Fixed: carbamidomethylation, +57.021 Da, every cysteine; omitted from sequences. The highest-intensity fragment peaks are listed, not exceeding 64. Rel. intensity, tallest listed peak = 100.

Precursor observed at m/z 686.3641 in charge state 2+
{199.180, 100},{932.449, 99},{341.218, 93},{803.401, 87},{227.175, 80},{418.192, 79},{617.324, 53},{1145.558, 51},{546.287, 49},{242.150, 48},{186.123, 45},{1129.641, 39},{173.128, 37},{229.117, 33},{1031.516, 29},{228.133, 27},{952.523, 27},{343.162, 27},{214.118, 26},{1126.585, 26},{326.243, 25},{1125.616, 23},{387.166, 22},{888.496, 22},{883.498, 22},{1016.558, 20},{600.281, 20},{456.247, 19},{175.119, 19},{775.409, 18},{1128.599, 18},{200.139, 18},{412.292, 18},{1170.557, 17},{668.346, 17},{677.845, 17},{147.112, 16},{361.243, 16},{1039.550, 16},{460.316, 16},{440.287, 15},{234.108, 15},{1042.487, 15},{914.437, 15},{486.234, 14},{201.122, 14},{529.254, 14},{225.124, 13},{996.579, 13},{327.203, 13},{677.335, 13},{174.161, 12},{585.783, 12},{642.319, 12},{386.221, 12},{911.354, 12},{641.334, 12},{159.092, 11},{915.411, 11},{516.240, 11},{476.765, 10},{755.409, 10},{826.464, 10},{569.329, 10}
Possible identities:
  LLNDLNGAVEDAK | strong
PTMs: none
Precursor error: +6.9 ppm
Share of listed intensity explained: 35%
Cleavages seen: 6 of 12
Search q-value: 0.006
Neutral mass: 1370.714 Da
Labelled peaks:
| m/z | ion |
|---|---|
| 199.180 | a(2) |
| 341.218 | b(3) |
| 803.401 | y(8) |
| 227.175 | b(2) |
| 1145.558 | y(11) |
| 1031.516 | y(10) |
| 228.133 | int. GAV |
| 343.162 | int. LND |
| 456.247 | b(4) |
| 200.139 | y(2)-H2O |
| 677.845 | p-NH3++ |
| 147.112 | y(1) |
| 1039.550 | b(10) |
| 201.122 | y(2)-NH3 |
| 569.329 | b(5) |

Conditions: The analysed material came from Cricetulus griseus. Conditions of this sample: strain: CHO-K1 (monoclonal antibody producing); material: cells; medium: SFM-II; treatment: 37 °C (no shift). Peptides were produced with trypsin as the protease. Which instrument and fragmentation? Orbitrap Eclipse and HCD.